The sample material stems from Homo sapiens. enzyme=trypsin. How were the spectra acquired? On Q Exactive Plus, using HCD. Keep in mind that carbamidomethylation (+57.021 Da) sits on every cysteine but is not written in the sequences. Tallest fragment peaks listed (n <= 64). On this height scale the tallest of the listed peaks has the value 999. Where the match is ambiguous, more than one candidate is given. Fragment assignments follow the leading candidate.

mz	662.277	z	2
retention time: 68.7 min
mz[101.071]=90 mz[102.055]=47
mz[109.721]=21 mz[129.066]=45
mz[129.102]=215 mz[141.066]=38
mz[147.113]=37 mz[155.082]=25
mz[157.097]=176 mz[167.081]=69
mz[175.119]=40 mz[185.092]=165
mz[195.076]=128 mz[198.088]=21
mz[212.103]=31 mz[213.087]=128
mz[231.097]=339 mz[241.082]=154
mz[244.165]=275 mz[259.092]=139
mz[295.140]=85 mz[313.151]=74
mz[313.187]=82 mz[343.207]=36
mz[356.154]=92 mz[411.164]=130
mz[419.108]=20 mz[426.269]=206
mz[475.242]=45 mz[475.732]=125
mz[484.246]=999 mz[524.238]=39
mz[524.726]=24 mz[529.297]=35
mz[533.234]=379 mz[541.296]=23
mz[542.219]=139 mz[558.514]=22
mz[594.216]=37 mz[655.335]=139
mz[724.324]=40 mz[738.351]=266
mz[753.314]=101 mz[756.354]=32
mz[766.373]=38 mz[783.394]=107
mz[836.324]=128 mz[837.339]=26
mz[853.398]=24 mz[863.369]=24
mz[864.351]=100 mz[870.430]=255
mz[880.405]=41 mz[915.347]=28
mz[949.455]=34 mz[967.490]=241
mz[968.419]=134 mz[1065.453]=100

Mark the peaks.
{"y9-H3PO4^2": 484.25, "y9^2": 533.23, "a2": 231.10, "y2": 244.17, "y8-H3PO4": 870.43, "y9-H3PO4": 967.49, "y1-H2O": 129.10, "y4-H3PO4": 426.27, "int. PS-CO": 157.10, "int. PS": 185.09, "b2-H2O": 241.08, "int. PSQND": 542.22, "b2": 259.09, "y6-H3PO4": 655.34, "y8": 968.42, "y3": 411.16, "y7-H3PO4": 783.39, "y6": 753.31, "y9": 1065.45, "y7-NH3": 864.35, "imm Q": 101.07, "int. PSQ-H2O": 295.14, "y3-H3PO4": 313.19, "int. PSQ": 313.15, "int. PS-H2O": 167.08, "a1": 102.06, "y4": 524.24, "y1": 147.11, "y7-H2O": 863.37, "y9-NH3^2": 524.73, "y5-H3PO4": 541.30}

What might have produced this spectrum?
EEPSQNDIS(+79.97)PK [confident, 99%]

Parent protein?
Nucleolar RNA helicase 2 (DDX21, Q9NR30), residues 81 to 91.

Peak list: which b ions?
b2.

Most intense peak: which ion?
The ion y9-H3PO4^2 gives the peak at m/z 484.246; it corresponds to the last 9 residues (PSQNDISPK), charge 2+ after loss of phosphoric acid.

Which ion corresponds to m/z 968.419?
The signal at m/z 968.419 corresponds to y8, namely the last 8 residues (SQNDISPK), charge 1+.